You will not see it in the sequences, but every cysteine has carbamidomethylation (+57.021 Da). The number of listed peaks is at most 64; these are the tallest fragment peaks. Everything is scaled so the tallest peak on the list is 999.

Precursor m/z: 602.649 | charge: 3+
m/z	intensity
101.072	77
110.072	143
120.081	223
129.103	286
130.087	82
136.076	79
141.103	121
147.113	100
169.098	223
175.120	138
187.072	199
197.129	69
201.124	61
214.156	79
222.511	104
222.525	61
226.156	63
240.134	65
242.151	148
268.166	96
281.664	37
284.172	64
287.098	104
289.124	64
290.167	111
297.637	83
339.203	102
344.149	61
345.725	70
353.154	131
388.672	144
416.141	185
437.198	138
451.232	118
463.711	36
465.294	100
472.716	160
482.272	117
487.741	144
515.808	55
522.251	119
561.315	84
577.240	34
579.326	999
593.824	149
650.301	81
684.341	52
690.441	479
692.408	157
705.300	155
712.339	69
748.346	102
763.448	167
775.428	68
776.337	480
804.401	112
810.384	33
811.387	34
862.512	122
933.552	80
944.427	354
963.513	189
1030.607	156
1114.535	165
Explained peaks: 147.113 y(1), 284.172 y(2), 482.272 y(4), 579.326 y(5), 290.167 y(5)(2+), 692.408 y(6), 763.448 y(7), 862.512 y(8), 933.552 y(9), 1030.607 y(10), 515.808 y(10)(2+), 577.240 b(5), 289.124 b(5)(2+), 705.300 b(6), 353.154 b(6)(2+), 776.337 b(7), 388.672 b(7)(2+), 437.198 b(8)(2+), 944.427 b(9), 472.716 b(9)(2+), 522.251 b(10)(2+), 1114.535 b(11), 129.103 y(1)-H2O, 130.087 y(1)-NH3, 561.315 y(5)-H2O, 344.149 b(6)-H2O(2+), 712.339 b(7)-CH4SO, 463.711 b(9)-H2O(2+), 748.346 a(7), 141.103 internal-AP-CO, 169.098 internal-AP, 240.134 internal-APA, 242.151 internal-AVA, 268.166 internal-PAV, 339.203 internal-APAV, 101.072 Imm-Q, 110.072 Imm-H
Hits:
* RGSM[Oxidation]EQAPAVALPPTHK: near certain
Molecular formula: C77H128N24O24S | Bond coverage: 11 of 16 | Taxon: Homo sapiens | Observed mass: 1804.925 Da | Order not fixed by the main ion series: R1-E5, P14-T15

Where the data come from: In terms of species, the sample is from Homo sapiens. Sample conditions: material: bladder tissue; method: LC-MS/MS, Q Exactive HF. Proteolysis: trypsin. The method of fragmentation was HCD.